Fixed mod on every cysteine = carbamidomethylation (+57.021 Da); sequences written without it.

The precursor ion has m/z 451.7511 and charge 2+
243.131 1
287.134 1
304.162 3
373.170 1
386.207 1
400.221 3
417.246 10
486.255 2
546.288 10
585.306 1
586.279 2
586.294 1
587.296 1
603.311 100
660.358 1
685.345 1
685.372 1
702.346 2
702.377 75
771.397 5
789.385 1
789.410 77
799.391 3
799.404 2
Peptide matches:
1) LSVGELER: 99%
Modifications: none; Formula: C38H67N11O14; Theoretical neutral mass: 901.4869 Da; Precursor error: +0.8 ppm; Explained intensity: 95%; Protein: Glutamate dehydrogenase (NEF87_004432, A0ABY6HZ48); Residues: 116-123; Measured neutral mass: 901.488 Da; Residues the ladder does not order: E7-R8
Peak identities: 304.162 is y2 | 417.246 is y3 | 546.288 is y4 | 603.311 is y5 | 702.377 is y6 | 789.410 is y7 | 486.255 is b5 | 287.134 is y2-NH3 | 400.221 is y3-NH3 | 586.279 is y5-NH3 | 685.345 is y6-NH3 | 771.397 is y7-H2O | 386.207 is y7-H2O 2+ | 373.170 is int(SVGE)

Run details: Sample origin: Candidatus Lokiarchaeum ossiferum. The sample: material: formaldehyde-crosslinked cell lysate; treatment: anti-Lokiactin antibody pull-down; extract: immunoprecipitation, on-bead digest. Peptides were produced with trypsin as the protease. Data acquired on timsTOF HT.